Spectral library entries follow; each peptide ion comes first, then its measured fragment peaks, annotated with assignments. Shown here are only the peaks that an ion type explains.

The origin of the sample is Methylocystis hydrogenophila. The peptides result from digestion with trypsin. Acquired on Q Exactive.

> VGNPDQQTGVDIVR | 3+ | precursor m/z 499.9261
<peak mz="129.102" i="30"/> "a2"
<peak mz="157.097" i="30"/> "b2"
<peak mz="172.072" i="7"/> "internal GN"
<peak mz="175.119" i="20"/> "y1"
<peak mz="185.092" i="8"/> "internal PD-CO"
<peak mz="185.165" i="51"/> "internal IV-CO"
<peak mz="213.087" i="24"/> "internal PD"
<peak mz="213.160" i="23"/> "internal IV"
<peak mz="271.140" i="17"/> "b3"
<peak mz="274.187" i="15"/> "y2"
<peak mz="341.146" i="20"/> "internal PDQ"
<peak mz="387.271" i="22"/> "y3"
<peak mz="502.298" i="43"/> "y4"
<peak mz="556.786" i="8"/> "y10-H2O(2+)"
<peak mz="601.368" i="7"/> "y5"
<peak mz="605.315" i="100"/> "y11-H2O(2+)"
<peak mz="640.378" i="22"/> "y6-H2O"
<peak mz="658.386" i="12"/> "y6"
<peak mz="741.424" i="7"/> "y7-H2O"
<peak mz="869.488" i="27"/> "y8-H2O"
<peak mz="997.539" i="20"/> "y9-H2O"
<peak mz="1112.572" i="15"/> "y10-H2O"
Est. probability: 99%

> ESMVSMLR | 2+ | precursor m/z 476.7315
<peak mz="72.081" i="63"/> "imm. V"
<peak mz="84.045" i="7"/> "imm. E-H2O"
<peak mz="86.097" i="50"/> "imm. L/I"
<peak mz="102.055" i="12"/> "a1"
<peak mz="104.053" i="48"/> "imm. M"
<peak mz="175.119" i="29"/> "y1"
<peak mz="189.087" i="9"/> "a2"
<peak mz="199.071" i="14"/> "b2-H2O"
<peak mz="217.082" i="10"/> "b2"
<peak mz="219.080" i="5"/> "internal SM"
<peak mz="271.177" i="6"/> "y2-NH3"
<peak mz="288.203" i="7"/> "y2"
<peak mz="330.112" i="20"/> "b3-H2O"
<peak mz="419.243" i="13"/> "y3"
<peak mz="506.276" i="100"/> "y4"
<peak mz="605.344" i="42"/> "y5"
<peak mz="736.384" i="17"/> "y6"
<peak mz="823.417" i="6"/> "y7"
Est. probability: 99%

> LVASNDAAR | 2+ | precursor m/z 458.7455
<peak mz="72.082" i="40"/> "imm. V"
<peak mz="86.097" i="73"/> "imm. L/I"
<peak mz="112.087" i="3"/> "imm. R-NH3"
<peak mz="131.081" i="2"/> "internal AS-CO"
<peak mz="141.066" i="2"/> "internal AS-H2O"
<peak mz="158.092" i="4"/> "y1-NH3"
<peak mz="159.076" i="4"/> "internal AS"
<peak mz="171.112" i="2"/> "internal VA"
<peak mz="175.119" i="28"/> "y1"
<peak mz="185.165" i="96"/> "a2"
<peak mz="213.160" i="37"/> "b2"
<peak mz="246.156" i="3"/> "y2"
<peak mz="273.118" i="2"/> "internal ASN"
<peak mz="317.193" i="9"/> "y3"
<peak mz="432.219" i="5"/> "y4"
<peak mz="546.260" i="6"/> "y5"
<peak mz="633.295" i="20"/> "y6"
<peak mz="686.315" i="5"/> "y7-H2O"
<peak mz="704.332" i="100"/> "y7"
<peak mz="803.395" i="9"/> "y8"
Est. probability: 99%

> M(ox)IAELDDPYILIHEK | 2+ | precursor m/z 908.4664
<peak mz="136.076" i="5"/> "imm. Y"
<peak mz="197.129" i="8"/> "b2-CH4SO"
<peak mz="201.087" i="9"/> "internal AE"
<peak mz="233.132" i="100"/> "a2"
<peak mz="258.144" i="5"/> "y2-H2O"
<peak mz="261.127" i="56"/> "b2"
<peak mz="267.108" i="8"/> "internal HE"
<peak mz="268.166" i="12"/> "b3-CH4SO"
<peak mz="276.155" i="8"/> "y2"
<peak mz="314.170" i="6"/> "internal IAE"
<peak mz="332.164" i="55"/> "b3"
<peak mz="374.208" i="5"/> "internal PYI"
<peak mz="395.203" i="5"/> "y3-H2O"
<peak mz="397.207" i="11"/> "b4-CH4SO"
<peak mz="413.214" i="45"/> "y3"
<peak mz="461.206" i="29"/> "b4"
<peak mz="487.295" i="5"/> "internal PYIL"
<peak mz="526.299" i="19"/> "y4"
<peak mz="574.292" i="6"/> "b5"
<peak mz="639.384" i="24"/> "y5"
<peak mz="752.470" i="9"/> "y6"
<peak mz="804.342" i="10"/> "b7"
<peak mz="1012.583" i="65"/> "y8"
<peak mz="1127.613" i="19"/> "y9"
<peak mz="1242.637" i="34"/> "y10"
<peak mz="1355.728" i="26"/> "y11"
<peak mz="1466.749" i="6"/> "y12-H2O"
<peak mz="1484.764" i="20"/> "y12"
<peak mz="1555.801" i="31"/> "y13"
Est. probability: 99%

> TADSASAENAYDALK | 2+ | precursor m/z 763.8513
<peak mz="129.102" i="9"/> "y1-H2O"
<peak mz="130.086" i="8"/> "y1-NH3"
<peak mz="145.097" i="64"/> "a2"
<peak mz="147.113" i="16"/> "y1"
<peak mz="159.077" i="8"/> "internal SA"
<peak mz="173.092" i="58"/> "b2"
<peak mz="203.066" i="14"/> "internal DS"
<peak mz="256.093" i="21"/> "internal ADS-H2O"
<peak mz="260.197" i="11"/> "y2"
<peak mz="270.108" i="8"/> "b3-H2O"
<peak mz="274.103" i="11"/> "internal ADS"
<peak mz="288.119" i="42"/> "b3"
<peak mz="331.235" i="13"/> "y3"
<peak mz="357.140" i="17"/> "b4-H2O"
<peak mz="375.151" i="17"/> "b4"
<peak mz="428.178" i="19"/> "b5-H2O"
<peak mz="446.189" i="11"/> "b5"
<peak mz="446.261" i="16"/> "y4"
<peak mz="515.208" i="6"/> "b6-H2O"
<peak mz="609.325" i="18"/> "y5"
<peak mz="680.360" i="12"/> "y6"
<peak mz="794.405" i="28"/> "y7"
<peak mz="923.446" i="43"/> "y8"
<peak mz="994.484" i="51"/> "y9"
<peak mz="1063.505" i="7"/> "y10-H2O"
<peak mz="1081.516" i="100"/> "y10"
<peak mz="1152.552" i="36"/> "y11"
<peak mz="1239.588" i="26"/> "y12"
<peak mz="1354.612" i="31"/> "y13"
Est. probability: 99%